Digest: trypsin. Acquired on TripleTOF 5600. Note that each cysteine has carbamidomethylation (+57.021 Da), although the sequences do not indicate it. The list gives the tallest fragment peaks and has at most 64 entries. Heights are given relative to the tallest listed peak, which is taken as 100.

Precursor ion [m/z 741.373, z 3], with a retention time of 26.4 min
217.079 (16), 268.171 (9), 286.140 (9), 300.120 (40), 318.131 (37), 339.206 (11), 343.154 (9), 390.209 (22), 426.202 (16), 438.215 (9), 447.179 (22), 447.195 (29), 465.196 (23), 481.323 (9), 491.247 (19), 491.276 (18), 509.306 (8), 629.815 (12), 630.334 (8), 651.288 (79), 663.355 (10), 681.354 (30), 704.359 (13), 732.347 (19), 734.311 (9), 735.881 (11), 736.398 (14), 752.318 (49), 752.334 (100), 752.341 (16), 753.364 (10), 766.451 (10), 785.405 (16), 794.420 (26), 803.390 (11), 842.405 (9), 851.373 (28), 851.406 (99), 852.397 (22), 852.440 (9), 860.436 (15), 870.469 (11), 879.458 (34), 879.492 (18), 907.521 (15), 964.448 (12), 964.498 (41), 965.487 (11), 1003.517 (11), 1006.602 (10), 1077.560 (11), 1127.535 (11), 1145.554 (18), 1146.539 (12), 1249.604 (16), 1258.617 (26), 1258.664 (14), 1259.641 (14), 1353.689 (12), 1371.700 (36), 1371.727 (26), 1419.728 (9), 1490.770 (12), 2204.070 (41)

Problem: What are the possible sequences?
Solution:
1. SETFPGLAGLGDLIVTCTSQR | very strong

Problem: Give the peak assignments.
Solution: 390.209 y3 +SQR, 491.247 y4 +T, 651.288 y5 +C, 752.334 y6 +T, 851.406 y7 +V, 426.202 y7^2, 964.498 y8 +I, 1077.560 y9 +L, 1249.604 y11 +GD, 1419.728 y13 +GL, 1490.770 y14 +A, 879.458 y17^2 +PGL, 1003.517 y19^2 +TF, 217.079 b2 +SE, 318.131 b3 +T, 465.196 b4 +F, 732.347 b7 +PGL, 803.390 b8 +A, 860.436 b9 +G, 1145.554 b12 +LGD, 1258.617 b13 +L, 1371.727 b14 +I, 286.140 y2-17, 734.311 y6-18, 870.469 y17-18^2, 300.120 b3-18, 447.195 b4-18, 785.405 b8-18, 842.405 b9-18, 1127.535 b12-18, 1353.689 b14-18, 704.359 a7, 339.206 int(PGLA), 343.154 int(GLGD), 509.306 int(PGLAGL), 852.397 y7 isotope, 965.487 y8 isotope, 1146.539 b12 isotope, 1259.641 b13 isotope

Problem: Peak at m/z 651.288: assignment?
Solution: The ion y5 gives the peak at m/z 651.288; it corresponds to the last 5 residues (CTSQR), charge 1+.

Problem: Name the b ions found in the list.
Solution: b2, b3, b4, b7, b8, b9, b12, b13 and b14.